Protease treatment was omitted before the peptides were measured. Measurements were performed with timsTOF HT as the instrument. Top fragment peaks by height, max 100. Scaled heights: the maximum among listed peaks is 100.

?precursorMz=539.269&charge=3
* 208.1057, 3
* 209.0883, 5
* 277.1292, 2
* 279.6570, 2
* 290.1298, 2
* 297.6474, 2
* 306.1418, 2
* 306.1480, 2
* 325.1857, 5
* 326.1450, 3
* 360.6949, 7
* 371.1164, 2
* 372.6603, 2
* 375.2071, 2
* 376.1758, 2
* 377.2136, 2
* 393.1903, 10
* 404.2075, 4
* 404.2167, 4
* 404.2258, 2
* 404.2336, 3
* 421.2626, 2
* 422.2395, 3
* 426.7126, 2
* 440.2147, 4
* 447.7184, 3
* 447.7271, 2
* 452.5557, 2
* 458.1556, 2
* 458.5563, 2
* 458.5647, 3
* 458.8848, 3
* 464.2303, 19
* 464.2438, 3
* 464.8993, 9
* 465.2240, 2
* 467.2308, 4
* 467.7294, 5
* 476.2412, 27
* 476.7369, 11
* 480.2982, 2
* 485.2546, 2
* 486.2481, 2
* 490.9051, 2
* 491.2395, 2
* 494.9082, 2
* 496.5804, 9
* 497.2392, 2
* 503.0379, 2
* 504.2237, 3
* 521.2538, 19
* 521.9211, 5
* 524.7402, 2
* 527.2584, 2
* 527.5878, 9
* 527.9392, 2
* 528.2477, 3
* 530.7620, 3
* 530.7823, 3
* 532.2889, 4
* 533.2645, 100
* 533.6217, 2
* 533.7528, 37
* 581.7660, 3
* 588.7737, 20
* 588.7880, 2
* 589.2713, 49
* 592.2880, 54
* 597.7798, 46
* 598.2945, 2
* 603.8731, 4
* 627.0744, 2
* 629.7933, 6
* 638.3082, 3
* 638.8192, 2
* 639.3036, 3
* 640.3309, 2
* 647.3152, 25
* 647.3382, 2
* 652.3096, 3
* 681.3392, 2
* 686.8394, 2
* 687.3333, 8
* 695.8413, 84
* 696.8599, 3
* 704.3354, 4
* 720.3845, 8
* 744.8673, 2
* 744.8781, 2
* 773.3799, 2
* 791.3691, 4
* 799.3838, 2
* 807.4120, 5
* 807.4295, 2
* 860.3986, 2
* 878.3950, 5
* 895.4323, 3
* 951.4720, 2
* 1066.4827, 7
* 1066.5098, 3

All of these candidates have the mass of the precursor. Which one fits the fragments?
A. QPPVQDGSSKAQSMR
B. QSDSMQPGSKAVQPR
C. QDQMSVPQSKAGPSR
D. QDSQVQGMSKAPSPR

Choice A, QPPVQDGSSKAQSMR. The counts of b and y ions that match are 16 for A, 0 for B, 0 for C and 0 for D.

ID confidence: 99%
Ion assignments: 208.1057 b2-H2O | 209.0883 b2-NH3 | 306.1418 b3-NH3 | 325.1857 internal-PVQ | 360.6949 y6++ | 393.1903 y3 | 404.2075 y7++ | 404.2258 b4-H2O | 422.2395 b4 | 440.2147 internal-PVQD | 447.7271 y8++ | 464.2303 y13+++ | 467.2308 y9-H2O++ | 467.7294 y9-NH3++ | 476.2412 y9++ | 496.5804 y14+++ | 497.2392 internal-PVQDG | 504.2237 y4-NH3 | 521.2538 y4 | 524.7402 y10-H2O++ | 532.2889 b5-H2O | 533.2645 p-H2O+++ | 533.7528 y10++ | 588.7737 y11-H2O++ | 589.2713 y11-NH3++ | 592.2880 y5 | 597.7798 y11++ | 638.3082 y12-H2O++ | 647.3152 y12++ | 686.8394 y13-H2O++ | 687.3333 y13-NH3++ | 695.8413 y13++ | 704.3354 b7-H2O | 720.3845 y6 | 791.3691 b8-H2O | 807.4120 y7 | 878.3950 b9-H2O | 951.4720 y9 | 1066.4827 y10